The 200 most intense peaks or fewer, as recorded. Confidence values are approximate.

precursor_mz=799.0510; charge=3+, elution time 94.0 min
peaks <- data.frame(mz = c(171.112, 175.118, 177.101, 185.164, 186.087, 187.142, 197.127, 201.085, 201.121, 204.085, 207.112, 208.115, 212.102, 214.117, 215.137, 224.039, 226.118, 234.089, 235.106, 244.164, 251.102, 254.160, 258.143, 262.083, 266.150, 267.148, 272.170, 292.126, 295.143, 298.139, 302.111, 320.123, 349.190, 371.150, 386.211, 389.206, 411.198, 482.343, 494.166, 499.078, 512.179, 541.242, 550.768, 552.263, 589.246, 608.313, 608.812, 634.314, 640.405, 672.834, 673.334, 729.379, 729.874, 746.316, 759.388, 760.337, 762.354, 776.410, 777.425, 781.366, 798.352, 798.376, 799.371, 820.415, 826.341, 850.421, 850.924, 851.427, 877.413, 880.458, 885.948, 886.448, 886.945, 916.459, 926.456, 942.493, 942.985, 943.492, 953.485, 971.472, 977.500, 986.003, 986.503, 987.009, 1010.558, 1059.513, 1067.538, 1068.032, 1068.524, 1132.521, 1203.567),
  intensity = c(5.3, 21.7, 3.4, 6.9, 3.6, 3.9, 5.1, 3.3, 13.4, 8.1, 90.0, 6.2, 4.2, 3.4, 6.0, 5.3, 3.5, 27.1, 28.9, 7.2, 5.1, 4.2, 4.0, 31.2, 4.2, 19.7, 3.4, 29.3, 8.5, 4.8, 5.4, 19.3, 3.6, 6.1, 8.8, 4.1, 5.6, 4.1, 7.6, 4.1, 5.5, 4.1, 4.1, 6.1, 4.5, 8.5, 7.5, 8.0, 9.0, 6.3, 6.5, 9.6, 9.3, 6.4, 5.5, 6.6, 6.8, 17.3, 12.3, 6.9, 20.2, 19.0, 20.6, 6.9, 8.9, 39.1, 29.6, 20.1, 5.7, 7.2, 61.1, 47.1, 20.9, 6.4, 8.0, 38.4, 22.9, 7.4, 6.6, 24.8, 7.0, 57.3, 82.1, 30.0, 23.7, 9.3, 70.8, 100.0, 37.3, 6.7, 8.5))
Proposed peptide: SC[+71.0371]YSLANQLELNPDFSRPNR (prob. 99%)
Monoisotopic mass: 2394.1386 Da | Error: -3.1 ppm | Backbone bonds with an ion: 11 of 19 | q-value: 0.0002 | From protein: Glycogen debranching enzyme (AGL, P35573) | Protein positions: 171-190
Fragment annotation: 175.118: y1 | 386.211: y3 | 776.410: y6 | 608.313: y10^2 | 672.834: y11^2 | 729.379: y12^2 | 850.421: y14^2 | 885.948: y15^2 | 942.493: y16^2 | 986.003: y17^2 | 1067.538: y18^2 | 262.083: b2 | 512.179: b4 | 759.388: y6-NH3 | 971.472: y8-NH3 | 977.500: y17-NH3^2 | 494.166: b4-H2O | 234.089: a2 | 186.087: internal AN | 201.121: internal SL | 207.112: internal FS-CO | 212.102: internal NP | 235.106: internal FS | 251.102: internal YS | 254.160: internal RP | 208.115: internal FS-CO isotope | 608.812: y10^2 isotope | 673.334: y11^2 isotope | 850.924: y14^2 isotope | 851.427: y14^2 2nd isotope | 886.448: y15^2 isotope | 886.945: y15^2 2nd isotope | 986.503: y17^2 isotope | 987.009: y17^2 2nd isotope | 1068.032: y18^2 isotope

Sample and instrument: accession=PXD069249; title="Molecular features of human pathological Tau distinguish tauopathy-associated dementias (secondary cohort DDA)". Biological source: Homo sapiens. Conditions of this sample: material: brain tissue, Brodmann area 39; extract: sarkosyl-insoluble fraction; clinical group: corticobasal degeneration. Digestion: trypsin. The instrument in this experiment was Q Exactive HF; ions were fragmented by HCD.